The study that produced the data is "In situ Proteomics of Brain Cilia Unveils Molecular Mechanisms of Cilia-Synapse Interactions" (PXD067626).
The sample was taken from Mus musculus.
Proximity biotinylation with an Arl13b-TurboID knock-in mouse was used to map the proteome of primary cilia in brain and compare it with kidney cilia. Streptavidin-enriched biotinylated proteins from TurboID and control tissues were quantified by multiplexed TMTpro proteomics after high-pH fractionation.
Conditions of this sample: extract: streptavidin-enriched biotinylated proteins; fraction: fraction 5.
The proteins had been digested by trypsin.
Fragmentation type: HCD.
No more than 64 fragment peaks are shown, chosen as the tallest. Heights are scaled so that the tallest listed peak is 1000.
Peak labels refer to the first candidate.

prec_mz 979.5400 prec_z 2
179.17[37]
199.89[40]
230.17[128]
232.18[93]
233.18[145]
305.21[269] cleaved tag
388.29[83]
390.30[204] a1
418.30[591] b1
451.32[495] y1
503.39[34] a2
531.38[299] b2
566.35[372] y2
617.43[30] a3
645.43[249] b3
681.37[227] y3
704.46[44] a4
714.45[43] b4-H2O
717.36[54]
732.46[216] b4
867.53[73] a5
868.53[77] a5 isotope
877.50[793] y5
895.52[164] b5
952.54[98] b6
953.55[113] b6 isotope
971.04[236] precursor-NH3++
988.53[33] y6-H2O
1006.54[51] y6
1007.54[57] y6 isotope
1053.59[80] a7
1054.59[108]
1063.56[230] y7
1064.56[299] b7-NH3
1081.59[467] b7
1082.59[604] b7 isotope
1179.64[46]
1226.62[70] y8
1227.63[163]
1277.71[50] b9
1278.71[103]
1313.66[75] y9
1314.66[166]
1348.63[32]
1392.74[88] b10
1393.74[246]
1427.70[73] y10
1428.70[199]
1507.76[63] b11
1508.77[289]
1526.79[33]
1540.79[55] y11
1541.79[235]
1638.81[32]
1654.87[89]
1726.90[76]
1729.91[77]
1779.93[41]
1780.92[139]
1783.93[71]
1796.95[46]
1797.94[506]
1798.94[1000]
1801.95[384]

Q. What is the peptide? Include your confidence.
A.
* (tmtpro)-LLNSYGEPVDDK(tmtpro) - confident, 99%

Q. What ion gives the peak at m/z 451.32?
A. That peak, m/z 451.32, is y1: the last residue (K), charge 1+.

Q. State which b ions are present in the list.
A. b1, b2, b3, b4, b5, b6, b7, b9, b10 and b11.